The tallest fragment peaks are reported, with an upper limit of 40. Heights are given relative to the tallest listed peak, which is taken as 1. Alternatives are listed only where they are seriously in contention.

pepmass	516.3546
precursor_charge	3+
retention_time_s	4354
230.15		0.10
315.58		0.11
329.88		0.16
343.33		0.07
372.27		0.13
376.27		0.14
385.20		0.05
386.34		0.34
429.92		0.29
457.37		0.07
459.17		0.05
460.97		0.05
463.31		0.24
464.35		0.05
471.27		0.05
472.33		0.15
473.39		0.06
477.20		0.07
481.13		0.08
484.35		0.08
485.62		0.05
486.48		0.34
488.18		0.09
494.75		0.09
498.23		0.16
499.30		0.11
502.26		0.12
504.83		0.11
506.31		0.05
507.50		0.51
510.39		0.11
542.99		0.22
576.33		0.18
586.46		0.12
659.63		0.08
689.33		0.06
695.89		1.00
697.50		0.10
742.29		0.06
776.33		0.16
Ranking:
1. [+229.1629]-K[+229.1629]AISLLSK[+229.1629] | 99%
Monoisotopic mass: 1546.0426 Da | Error: -0.4 ppm | Species: Homo sapiens | Precursor neutral mass: 1546.042 Da | Order taken from the database: none
Peaks accounted for: 486.48 [b5++] | 386.34 [b3++] | 429.92 [b4++] | 463.31 [y2+] | 542.99 [b6++] | 576.33 [y3+] | 776.33 [y5+] | 329.88 [b2++] | 376.27 [y1+] | 586.46 [b7++] | 510.39 [parent-H2O+++] | 481.13 [y7++] | 689.33 [y4+] | 464.35 [y2+ isotope]

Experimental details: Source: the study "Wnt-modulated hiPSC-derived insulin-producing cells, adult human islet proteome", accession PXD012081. Sampled organism(s): Homo sapiens. The sample: run type: fraction series; material: hiPSC-derived pancreatic endocrine cells and adult pancreatic islets (mixed in TMT pool); extract: basic pH reversed-phase peptide fraction. Enzyme used for proteolysis: trypsin. How were the spectra acquired? On Orbitrap Fusion, using CID. Fragment masses are of low resolution, good to about 0.5 m/z.